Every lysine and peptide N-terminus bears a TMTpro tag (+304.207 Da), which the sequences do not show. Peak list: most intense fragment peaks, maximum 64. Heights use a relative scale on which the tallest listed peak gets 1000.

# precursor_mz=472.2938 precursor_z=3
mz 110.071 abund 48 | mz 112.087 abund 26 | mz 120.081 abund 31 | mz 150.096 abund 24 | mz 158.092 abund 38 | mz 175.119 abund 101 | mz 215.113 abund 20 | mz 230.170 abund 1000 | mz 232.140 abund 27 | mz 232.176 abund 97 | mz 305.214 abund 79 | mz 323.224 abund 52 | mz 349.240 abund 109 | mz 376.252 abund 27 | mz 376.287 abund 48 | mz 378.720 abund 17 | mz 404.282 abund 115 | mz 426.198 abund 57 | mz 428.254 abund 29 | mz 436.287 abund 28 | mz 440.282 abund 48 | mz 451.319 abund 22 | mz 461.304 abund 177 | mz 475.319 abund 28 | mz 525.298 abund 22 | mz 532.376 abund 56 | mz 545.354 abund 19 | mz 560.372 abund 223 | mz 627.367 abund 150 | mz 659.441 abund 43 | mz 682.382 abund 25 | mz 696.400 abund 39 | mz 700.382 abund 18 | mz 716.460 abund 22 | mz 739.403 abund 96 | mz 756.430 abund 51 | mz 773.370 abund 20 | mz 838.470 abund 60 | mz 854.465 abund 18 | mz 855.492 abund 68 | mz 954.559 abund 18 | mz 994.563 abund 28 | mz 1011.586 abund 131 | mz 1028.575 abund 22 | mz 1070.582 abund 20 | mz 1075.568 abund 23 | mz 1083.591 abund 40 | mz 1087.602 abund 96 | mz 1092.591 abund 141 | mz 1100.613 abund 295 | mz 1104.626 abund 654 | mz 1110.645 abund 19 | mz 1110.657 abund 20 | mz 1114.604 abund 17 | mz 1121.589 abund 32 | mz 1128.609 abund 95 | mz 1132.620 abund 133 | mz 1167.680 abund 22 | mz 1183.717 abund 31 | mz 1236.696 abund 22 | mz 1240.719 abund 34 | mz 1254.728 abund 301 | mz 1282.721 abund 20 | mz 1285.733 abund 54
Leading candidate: VVGVGM[+15.9949]TK [60%] or VGVVGM[+15.9949]TK [25%]
Neutral mass: 1413.860 Da
Fragment matches under the best match:
mz 110.071 abund 48 (?) | mz 112.087 abund 26 (?) | mz 120.081 abund 31 (?) | mz 150.096 abund 24 (?) | mz 158.092 abund 38 (?) | mz 175.119 abund 101 (?) | mz 215.113 abund 20 (?) | mz 230.170 abund 1000 (?) | mz 232.140 abund 27 (?) | mz 232.176 abund 97 (?) | mz 305.214 abund 79 (cleaved tag) | mz 323.224 abund 52 (?) | mz 349.240 abund 109 (?) | mz 376.252 abund 27 (?) | mz 376.287 abund 48 (a1) | mz 378.720 abund 17 (y4(2+)) | mz 404.282 abund 115 (b1) | mz 426.198 abund 57 (?) | mz 428.254 abund 29 (y5(2+)) | mz 436.287 abund 28 (?) | mz 440.282 abund 48 (?) | mz 451.319 abund 22 (y1) | mz 461.304 abund 177 (?) | mz 475.319 abund 28 (?) | mz 525.298 abund 22 (?) | mz 532.376 abund 56 (a3) | mz 545.354 abund 19 (?) | mz 560.372 abund 223 (b3) | mz 627.367 abund 150 (?) | mz 659.441 abund 43 (b4) | mz 682.382 abund 25 (y3-NH3) | mz 696.400 abund 39 (?) | mz 700.382 abund 18 (?) | mz 716.460 abund 22 (b5) | mz 739.403 abund 96 (y4-NH3) | mz 756.430 abund 51 (y4) | mz 773.370 abund 20 (?) | mz 838.470 abund 60 (y5-NH3) | mz 854.465 abund 18 (?) | mz 855.492 abund 68 (y5) | mz 954.559 abund 18 (?) | mz 994.563 abund 28 (y7-NH3) | mz 1011.586 abund 131 (y7) | mz 1028.575 abund 22 (?) | mz 1070.582 abund 20 (?) | mz 1075.568 abund 23 (?) | mz 1083.591 abund 40 (?) | mz 1087.602 abund 96 (?) | mz 1092.591 abund 141 (?) | mz 1100.613 abund 295 (?) | mz 1104.626 abund 654 (?) | mz 1110.645 abund 19 (?) | mz 1110.657 abund 20 (?) | mz 1114.604 abund 17 (?) | mz 1121.589 abund 32 (?) | mz 1128.609 abund 95 (?) | mz 1132.620 abund 133 (?) | mz 1167.680 abund 22 (?) | mz 1183.717 abund 31 (?) | mz 1236.696 abund 22 (?) | mz 1240.719 abund 34 (?) | mz 1254.728 abund 301 (?) | mz 1282.721 abund 20 (?) | mz 1285.733 abund 54 (?)

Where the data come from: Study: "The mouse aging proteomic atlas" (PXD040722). Sample organism: Mus musculus. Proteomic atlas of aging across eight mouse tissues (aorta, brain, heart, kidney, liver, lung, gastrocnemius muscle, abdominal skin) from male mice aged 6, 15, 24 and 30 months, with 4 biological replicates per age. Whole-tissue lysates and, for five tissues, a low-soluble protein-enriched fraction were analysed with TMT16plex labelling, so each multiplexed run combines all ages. Sample conditions: strain: C57BL/6J; genotype: wild type; mixed in run: ages 6, 15, 24 and 30 months. The sample was digested using trypsin. Note that the instrument was Orbitrap Fusion Lumos.